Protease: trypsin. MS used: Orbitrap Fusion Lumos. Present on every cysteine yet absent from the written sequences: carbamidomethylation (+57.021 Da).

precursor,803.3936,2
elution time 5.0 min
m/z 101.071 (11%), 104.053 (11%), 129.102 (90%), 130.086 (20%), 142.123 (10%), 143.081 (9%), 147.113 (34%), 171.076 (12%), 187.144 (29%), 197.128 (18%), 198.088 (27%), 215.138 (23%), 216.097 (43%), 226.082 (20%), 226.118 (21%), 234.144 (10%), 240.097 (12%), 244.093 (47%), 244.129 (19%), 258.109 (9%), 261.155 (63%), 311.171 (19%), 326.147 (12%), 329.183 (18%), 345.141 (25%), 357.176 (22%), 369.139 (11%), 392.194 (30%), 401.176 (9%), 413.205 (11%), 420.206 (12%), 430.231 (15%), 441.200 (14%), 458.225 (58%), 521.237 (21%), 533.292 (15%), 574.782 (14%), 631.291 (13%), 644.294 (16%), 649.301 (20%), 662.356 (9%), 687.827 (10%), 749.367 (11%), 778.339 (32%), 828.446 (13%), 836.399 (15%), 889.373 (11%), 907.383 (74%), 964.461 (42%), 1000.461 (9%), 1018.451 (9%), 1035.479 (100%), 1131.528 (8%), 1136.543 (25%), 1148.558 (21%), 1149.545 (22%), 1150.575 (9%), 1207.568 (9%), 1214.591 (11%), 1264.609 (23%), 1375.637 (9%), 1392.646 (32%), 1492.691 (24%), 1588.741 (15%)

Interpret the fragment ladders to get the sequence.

The neutral mass of the precursor (m/z 803.3936, 2+) is 1604.773 Da.

y series from the C-terminal end, starting value H2O + H+ (19.018):
y1 147.113: +128.095 = K
y2 261.155: +114.042 = N
y3 392.194: +131.039 = M
y4 521.237: +129.043 = E
y5 649.301: +128.064 = Q
y6 778.339: +129.038 = E
y7 907.383: +129.044 = E
y8 1035.479: +128.096 = K
y9 1148.558: +113.079 = L/I
y(n) 1492.691: +344.133 = residues not identified by this step
What is left from the last y ion to MH+: 113.09 = L/I

For the b series, read from the N-terminus and start from a proton (1.007):
b2 215.138: +214.131 = a gap that could be L/I + T
b3 329.183: +114.045 = N
b4 458.225: +129.042 = E
b(n) 828.446: +370.221 = residues not identified by this step
b(n) 1214.591: +386.145 = residues not identified by this step
What remains between the final b ion and the whole peptide (MH+, less water)? 373.18 = residues not identified by this step

Given the precursor mass, the b ion at 215.138 and the y ion at 1492.691 break bonds that are 101.04 apart: T

The matched sequence, LTNELKEEQEMNK, has a theoretical mass of 1604.772 Da. Telling L from I takes more than these masses.

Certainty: confident
Matched peaks:
immonium Q	101.07
immonium M	104.05
y1-H2O	129.10
y1-NH3	130.09
y1	147.11
a2	187.14
b2-H2O	197.13
TN-H2O internal	198.09
b2	215.14
TN internal	216.10
NE-H2O internal	226.08
EQ-H2O internal	240.10
NE internal	244.09
y2-NH3	244.13
EQ internal	258.11
y2	261.16
b3-H2O	311.17
b3	329.18
TNE internal	345.14
NEL internal	357.18
y3	392.19
a4	430.23
b4-NH3	441.20
b4	458.23
y4	521.24
y9++	574.78
y5-H2O	631.29
y5	649.30
y6	778.34
b7	828.45
y7-H2O	889.37
y7	907.38
y8-NH3	1018.45
y8	1035.48
y9-NH3	1131.53
y9	1148.56
b10	1214.59
y12	1492.69